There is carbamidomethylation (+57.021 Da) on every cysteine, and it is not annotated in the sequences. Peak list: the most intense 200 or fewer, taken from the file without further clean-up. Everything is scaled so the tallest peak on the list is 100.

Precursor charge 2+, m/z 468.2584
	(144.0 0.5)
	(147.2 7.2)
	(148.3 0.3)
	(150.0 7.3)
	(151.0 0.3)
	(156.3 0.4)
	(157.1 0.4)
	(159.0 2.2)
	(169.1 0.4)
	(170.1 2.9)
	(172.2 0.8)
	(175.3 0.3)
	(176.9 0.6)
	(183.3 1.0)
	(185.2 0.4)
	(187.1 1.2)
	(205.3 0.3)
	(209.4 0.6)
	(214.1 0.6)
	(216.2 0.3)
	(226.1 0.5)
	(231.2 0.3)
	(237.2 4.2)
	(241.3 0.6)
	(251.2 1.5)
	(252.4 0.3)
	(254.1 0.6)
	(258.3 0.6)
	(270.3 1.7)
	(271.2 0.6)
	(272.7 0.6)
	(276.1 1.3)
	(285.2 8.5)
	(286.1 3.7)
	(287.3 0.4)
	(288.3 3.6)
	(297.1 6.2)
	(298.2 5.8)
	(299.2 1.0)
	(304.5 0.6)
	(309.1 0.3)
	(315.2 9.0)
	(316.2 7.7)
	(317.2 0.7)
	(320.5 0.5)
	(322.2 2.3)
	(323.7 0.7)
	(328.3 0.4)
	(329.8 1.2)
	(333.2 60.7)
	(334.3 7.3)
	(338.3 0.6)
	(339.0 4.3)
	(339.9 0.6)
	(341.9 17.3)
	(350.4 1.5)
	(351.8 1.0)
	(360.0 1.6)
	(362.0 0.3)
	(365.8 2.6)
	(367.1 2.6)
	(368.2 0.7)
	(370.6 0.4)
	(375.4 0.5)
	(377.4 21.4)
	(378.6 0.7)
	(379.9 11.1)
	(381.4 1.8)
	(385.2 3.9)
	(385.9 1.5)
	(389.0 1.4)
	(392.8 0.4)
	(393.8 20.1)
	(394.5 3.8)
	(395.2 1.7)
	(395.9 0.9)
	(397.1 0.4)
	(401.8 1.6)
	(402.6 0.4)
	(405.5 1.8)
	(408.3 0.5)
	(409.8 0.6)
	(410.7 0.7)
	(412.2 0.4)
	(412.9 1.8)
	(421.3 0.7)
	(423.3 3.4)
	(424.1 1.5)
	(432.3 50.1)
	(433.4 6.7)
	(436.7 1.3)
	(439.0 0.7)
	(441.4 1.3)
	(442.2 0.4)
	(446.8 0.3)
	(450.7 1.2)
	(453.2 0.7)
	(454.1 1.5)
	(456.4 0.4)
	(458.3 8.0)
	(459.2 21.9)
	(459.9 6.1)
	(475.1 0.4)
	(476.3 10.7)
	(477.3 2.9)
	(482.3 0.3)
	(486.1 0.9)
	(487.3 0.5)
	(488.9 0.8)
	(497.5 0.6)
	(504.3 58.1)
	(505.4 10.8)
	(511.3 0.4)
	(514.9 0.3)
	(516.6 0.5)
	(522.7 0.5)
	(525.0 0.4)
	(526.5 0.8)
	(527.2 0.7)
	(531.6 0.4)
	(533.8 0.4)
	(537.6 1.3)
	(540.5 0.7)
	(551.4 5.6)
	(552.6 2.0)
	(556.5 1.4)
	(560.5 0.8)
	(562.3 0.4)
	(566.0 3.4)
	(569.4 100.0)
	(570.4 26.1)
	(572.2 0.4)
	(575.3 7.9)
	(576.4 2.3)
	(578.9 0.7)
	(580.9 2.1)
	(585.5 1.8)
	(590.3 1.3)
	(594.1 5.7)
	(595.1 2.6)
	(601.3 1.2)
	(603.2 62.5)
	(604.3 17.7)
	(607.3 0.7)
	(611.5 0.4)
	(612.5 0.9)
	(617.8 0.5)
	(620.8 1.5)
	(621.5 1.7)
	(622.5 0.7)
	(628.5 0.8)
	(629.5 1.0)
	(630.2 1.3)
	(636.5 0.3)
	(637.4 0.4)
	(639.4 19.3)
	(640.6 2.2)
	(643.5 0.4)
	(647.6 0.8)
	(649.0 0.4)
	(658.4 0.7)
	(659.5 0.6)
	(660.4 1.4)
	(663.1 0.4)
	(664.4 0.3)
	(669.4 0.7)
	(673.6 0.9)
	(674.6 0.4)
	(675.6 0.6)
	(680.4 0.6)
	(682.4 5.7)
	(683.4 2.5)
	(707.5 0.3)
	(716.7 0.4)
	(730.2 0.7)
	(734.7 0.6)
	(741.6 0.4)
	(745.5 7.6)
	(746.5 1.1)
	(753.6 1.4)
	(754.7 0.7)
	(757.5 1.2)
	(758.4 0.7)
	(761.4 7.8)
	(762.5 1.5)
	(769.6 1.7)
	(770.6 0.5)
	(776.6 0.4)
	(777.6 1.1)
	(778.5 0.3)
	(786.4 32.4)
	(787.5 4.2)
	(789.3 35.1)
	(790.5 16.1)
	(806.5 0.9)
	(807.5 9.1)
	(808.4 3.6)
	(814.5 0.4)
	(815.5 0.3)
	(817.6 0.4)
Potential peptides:
1. [-17.0265]-QAALHVWK	99%
Monoisotopic mass: 934.5025 Da
Share of listed intensity explained: 64%
Stretches of unproven order: Q1-A2
Fragment matches: 147.2 y1+ | 237.2 b3-NH3+ | 285.2 y4++ | 315.2 y2-H2O+ | 333.2 y2+ | 341.9 y5++ | 377.4 y6++ | 432.3 y3+ | 433.4 y3+ isotope | 459.2 prec-H2O++ | 476.3 a5+ | 504.3 b5+ | 505.4 b5+ isotope | 569.4 y4+ | 570.4 y4+ isotope | 575.3 a6+ | 603.2 b6+ | 604.3 b6+ isotope | 682.4 y5+ | 683.4 y5+ isotope | 789.3 b7+ | 790.5 b7+ isotope | 807.5 y7-NH3+ | 808.4 y7-NH3+ isotope

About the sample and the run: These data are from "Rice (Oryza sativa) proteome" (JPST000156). Sample: Oryza sativa. Conditions of this sample: material: undifferentiated cultured cells; extract: tryptic digest. The protein sample was treated with trypsin for digestion. For these measurements the instrument was LTQ Orbitrap. Fragment m/z values are accurate only to about 0.5.